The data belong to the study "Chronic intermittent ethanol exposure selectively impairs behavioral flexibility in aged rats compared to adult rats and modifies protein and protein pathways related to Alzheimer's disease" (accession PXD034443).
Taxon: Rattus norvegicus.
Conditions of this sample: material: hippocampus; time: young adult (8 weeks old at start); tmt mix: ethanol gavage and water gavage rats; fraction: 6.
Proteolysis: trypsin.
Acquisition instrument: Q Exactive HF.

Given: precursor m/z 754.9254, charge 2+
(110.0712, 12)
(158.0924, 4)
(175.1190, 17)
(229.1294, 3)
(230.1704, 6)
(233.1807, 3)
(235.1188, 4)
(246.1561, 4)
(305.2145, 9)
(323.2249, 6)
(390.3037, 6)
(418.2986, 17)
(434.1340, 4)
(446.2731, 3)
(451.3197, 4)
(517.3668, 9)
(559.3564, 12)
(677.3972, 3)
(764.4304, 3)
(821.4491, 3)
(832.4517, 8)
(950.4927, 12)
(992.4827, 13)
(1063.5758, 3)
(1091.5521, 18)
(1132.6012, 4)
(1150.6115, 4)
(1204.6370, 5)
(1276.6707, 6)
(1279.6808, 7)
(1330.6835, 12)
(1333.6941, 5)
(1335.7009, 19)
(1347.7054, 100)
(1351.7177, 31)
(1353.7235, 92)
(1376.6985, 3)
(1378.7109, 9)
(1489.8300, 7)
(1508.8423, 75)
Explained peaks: 175.1190 [y1] | 246.1561 [y2] | 446.2731 [y4] | 559.3564 [y5] | 832.4517 [y8] | 992.4827 [y9] | 1091.5521 [y10] | 418.2986 [b1] | 517.3668 [b2] | 677.3972 [b3] | 764.4304 [b4] | 821.4491 [b5] | 950.4927 [b6] | 1063.5758 [b7] | 1150.6115 [b8] | 158.0924 [y1-NH3] | 229.1294 [y2-NH3] | 1132.6012 [b8-H2O] | 390.3037 [a1] | 1508.8423 [prec] | 434.1340 [internal C(+57.02)SGE] | 305.2145 [cleaved tag]
Top hit: (+304.21)-LVC(+57.02)SGELSLAR (secure, 99%)
Mods: a TMTpro tag on the N-terminus and carbamidomethylation on C3 | Formula: C58[13C]7H114N16[15N]2O20S | Theoretical neutral mass: 1507.8353 Da | Bond coverage: 10 of 10 | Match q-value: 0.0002